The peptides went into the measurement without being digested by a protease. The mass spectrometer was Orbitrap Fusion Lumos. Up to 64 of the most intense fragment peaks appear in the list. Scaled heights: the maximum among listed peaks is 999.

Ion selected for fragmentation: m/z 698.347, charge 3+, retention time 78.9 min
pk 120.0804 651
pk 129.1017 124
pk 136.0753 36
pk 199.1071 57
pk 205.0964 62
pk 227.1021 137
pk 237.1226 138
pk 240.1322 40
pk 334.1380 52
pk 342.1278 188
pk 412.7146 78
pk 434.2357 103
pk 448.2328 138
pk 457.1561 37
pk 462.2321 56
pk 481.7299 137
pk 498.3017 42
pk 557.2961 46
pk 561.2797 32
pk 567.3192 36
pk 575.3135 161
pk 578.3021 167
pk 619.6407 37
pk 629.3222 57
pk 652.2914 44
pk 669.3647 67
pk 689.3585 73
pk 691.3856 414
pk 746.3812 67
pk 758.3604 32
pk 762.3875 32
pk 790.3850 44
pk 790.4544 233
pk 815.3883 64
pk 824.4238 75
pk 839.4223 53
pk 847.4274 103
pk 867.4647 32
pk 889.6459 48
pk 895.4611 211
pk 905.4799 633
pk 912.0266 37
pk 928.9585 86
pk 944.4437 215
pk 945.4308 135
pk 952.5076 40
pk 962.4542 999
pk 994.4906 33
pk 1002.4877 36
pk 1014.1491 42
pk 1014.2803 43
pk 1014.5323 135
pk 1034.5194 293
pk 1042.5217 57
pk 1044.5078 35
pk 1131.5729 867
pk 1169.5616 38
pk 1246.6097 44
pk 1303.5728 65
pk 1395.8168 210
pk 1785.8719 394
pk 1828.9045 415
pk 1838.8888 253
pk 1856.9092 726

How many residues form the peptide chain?
The peptide is 19 residues long.

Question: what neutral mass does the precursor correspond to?
Multiplying (m/z − 1.00728) by 3 gives a neutral mass of 2092.019 Da.

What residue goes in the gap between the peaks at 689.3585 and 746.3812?
The match is glycine (G): gap 57.0227, residue mass 57.0215.

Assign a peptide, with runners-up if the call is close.
FGEKLNGTDPEDVIRNAFA
Estimated confidence: almost certain, 99%
Could also be: -

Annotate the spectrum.
m/z 237.1226: y2
m/z 578.3021: y5
m/z 691.3856: y6
m/z 790.4544: y7
m/z 905.4799: y8
m/z 1034.5194: y9
m/z 1131.5729: y10
m/z 1246.6097: y11
m/z 205.0964: b2
m/z 334.1380: b3
m/z 462.2321: b4
m/z 575.3135: b5
m/z 689.3585: b6
m/z 746.3812: b7
m/z 847.4274: b8
m/z 962.4542: b9
m/z 481.7299: b9++
m/z 1303.5728: b12
m/z 652.2914: b12++
m/z 758.3604: b14++
m/z 1785.8719: b16
m/z 1856.9092: b17
m/z 928.9585: b17++
m/z 1002.4877: b18++
m/z 561.2797: y5-NH3
m/z 944.4437: b9-H2O
m/z 945.4308: b9-NH3
m/z 1838.8888: b17-H2O
m/z 434.2357: a4
m/z 1828.9045: a17
m/z 199.1071: internal-PE-CO
m/z 227.1021: internal-PE
m/z 342.1278: internal-DPE
m/z 457.1561: internal-DPED
m/z 120.0804: imm. F

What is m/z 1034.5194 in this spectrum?
The identity of the m/z 1034.5194 peak is y9: the last 9 residues (EDVIRNAFA), charge 1+.